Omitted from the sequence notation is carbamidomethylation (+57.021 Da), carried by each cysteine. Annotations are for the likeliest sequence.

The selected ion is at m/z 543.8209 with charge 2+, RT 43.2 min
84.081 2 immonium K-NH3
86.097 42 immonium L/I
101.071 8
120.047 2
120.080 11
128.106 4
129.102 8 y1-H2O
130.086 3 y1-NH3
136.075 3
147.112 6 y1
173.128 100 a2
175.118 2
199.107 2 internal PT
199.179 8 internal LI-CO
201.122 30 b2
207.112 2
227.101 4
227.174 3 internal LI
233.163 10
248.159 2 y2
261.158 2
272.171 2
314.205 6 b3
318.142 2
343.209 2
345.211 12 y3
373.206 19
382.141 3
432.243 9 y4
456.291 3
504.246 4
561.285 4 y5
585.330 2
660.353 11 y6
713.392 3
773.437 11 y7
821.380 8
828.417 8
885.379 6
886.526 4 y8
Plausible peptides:
- SLIIVESPTK (confident)
Modified residues: none
Elemental formula: C49H87N11O16
Theoretical neutral mass: 1085.6332 Da
Precursor error: -5.5 ppm
Share of listed intensity explained: 71%
Bond coverage: 8 of 9
From protein: DNA topoisomerase 1 (topA, A0A0K2G8P4)
Position in protein: 4-13
Measured neutral mass: 1085.627 Da
Order not fixed by the main ion series: S1-L2
Probable co-eluting peptide: FIDQELAPR/2 at m/z 544.79, with 175.118 y1, 261.158 b2, 272.171 y2, 343.209 y3, 456.291 y4, 585.330 y5, 713.392 y6, 828.417 y7

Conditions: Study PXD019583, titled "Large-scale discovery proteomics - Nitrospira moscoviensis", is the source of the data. The sample was taken from Nitrospira moscoviensis. Sample conditions: run type: fraction series; strain: M-1; genome: NZ_CP011801.1; material: cells; medium: NOB mineral salts medium with nitrite; setting: membrane bioreactor, steady state; extract: soluble protein fraction, high pH reversed-phase fractionated; fraction: high pH fraction 4. The proteins had been digested by trypsin. The data come from Q Exactive.